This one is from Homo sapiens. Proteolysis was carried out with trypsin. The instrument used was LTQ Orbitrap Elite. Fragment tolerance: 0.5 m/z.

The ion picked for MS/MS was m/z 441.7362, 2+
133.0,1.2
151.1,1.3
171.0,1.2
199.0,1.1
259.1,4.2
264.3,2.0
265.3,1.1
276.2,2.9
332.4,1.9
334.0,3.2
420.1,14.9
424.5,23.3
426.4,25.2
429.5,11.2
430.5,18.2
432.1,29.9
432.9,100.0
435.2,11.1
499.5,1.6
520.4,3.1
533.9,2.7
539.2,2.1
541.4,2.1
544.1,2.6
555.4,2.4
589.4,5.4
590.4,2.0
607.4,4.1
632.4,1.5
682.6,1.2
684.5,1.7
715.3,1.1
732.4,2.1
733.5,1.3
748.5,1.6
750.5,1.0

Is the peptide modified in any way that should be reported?
Yes. To be listed: oxidation on M2 and a SILAC label on K8.

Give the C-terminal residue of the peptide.
Residue: lysine (K).

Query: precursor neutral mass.
By the relation M = (m/z − 1.00728) × 2, M is 881.458 Da.

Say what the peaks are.
y2 +IK(+4) at 264.3, y5 +GAQ at 520.4, y6 +S at 607.4, b2 +QM(ox) at 276.2, b4 +SG at 420.1, b7 +AQI at 732.4, y6-H2O at 589.4, b2-NH3 at 259.1, parent-H2O²⁺ at 432.9, b7+i at 733.5

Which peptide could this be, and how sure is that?
QM(ox)SGAQIK(+4)
Certainty: almost certain, 99%
Close rivals: -

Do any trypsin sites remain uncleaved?
Missed sites: 0.

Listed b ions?
b2, b4 and b7.